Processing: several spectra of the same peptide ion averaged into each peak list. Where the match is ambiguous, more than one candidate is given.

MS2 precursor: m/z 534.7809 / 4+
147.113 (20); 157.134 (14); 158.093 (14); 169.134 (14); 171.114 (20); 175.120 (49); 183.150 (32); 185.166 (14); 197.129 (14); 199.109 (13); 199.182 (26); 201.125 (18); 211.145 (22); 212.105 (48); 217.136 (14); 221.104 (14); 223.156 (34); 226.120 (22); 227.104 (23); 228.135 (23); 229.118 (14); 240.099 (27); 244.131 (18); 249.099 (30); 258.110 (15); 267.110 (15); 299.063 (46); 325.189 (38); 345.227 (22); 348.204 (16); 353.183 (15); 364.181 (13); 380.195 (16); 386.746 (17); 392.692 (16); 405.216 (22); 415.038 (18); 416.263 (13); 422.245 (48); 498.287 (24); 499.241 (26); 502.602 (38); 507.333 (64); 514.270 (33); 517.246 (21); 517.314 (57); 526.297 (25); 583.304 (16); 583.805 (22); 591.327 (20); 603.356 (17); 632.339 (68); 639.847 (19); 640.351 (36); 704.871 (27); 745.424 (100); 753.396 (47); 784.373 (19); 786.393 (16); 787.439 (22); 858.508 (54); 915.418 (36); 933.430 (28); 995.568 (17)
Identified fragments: 158.09 y1-NH3+ | 175.12 y1+ | 221.10 a2+ | 249.10 b2+ | 345.23 y3+ | 348.20 PLH internal | 364.18 b6++ | 392.69 b7++ | 416.26 y4+ | 498.29 y9++ | 499.24 b4+ | 517.31 y5+ | 603.36 y11++ | 632.34 y6+ | 745.42 y7+ | 784.37 b7+ | 858.51 y8+ | 995.57 y9+
First choice: E[-18.0106]HIHIDGM[+15.9949]PLHIIDTAGLR (99%)
Mods: cyclisation to pyroglutamate on E1 and oxidation on M8
Elemental formula: C94H150N28O27S
Intensity explained: 33%
Bonds covered: 13 of 18
Protein match: tRNA modification GTPase MnmE (mnmE, P25522)
Position in protein: 257-275
Taxon: Escherichia coli

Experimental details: Organism(s): Escherichia coli. These are HCD spectra.